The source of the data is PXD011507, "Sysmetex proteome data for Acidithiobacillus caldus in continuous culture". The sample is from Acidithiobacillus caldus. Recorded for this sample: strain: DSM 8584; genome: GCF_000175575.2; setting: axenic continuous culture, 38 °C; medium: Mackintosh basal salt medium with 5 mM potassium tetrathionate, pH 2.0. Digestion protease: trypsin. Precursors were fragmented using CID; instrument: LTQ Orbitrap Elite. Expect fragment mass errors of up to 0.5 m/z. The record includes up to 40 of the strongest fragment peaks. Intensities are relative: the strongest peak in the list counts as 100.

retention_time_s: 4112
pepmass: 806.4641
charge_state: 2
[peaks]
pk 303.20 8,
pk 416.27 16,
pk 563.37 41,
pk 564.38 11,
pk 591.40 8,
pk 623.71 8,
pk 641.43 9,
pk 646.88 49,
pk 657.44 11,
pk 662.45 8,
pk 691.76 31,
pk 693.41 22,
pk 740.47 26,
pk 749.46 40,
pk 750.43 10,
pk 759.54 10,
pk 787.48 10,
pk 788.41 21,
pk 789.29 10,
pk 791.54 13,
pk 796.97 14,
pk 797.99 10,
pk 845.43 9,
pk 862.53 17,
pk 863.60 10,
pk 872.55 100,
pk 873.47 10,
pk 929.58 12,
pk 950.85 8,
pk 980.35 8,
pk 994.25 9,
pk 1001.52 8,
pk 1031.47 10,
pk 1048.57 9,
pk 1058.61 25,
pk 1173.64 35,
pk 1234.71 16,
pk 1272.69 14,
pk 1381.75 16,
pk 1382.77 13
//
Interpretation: ILLVDGEPIATAMLR
Posterior probability: 99%
Other possibilities: none in contention
Modifications: none | Elemental formula: C72H126N18O21S | Theoretical neutral mass: 1610.9066 Da | Mass error: +4.4 ppm | Matched intensity: 36% | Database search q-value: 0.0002
Interpreted peaks:
m/z 591.40: y5
m/z 662.45: y6
m/z 872.55: y8
m/z 1001.52: y9
m/z 1058.61: y10
m/z 1173.64: y11
m/z 1272.69: y12
m/z 693.41: y13^2
m/z 740.47: b7
m/z 873.47: y8 iso1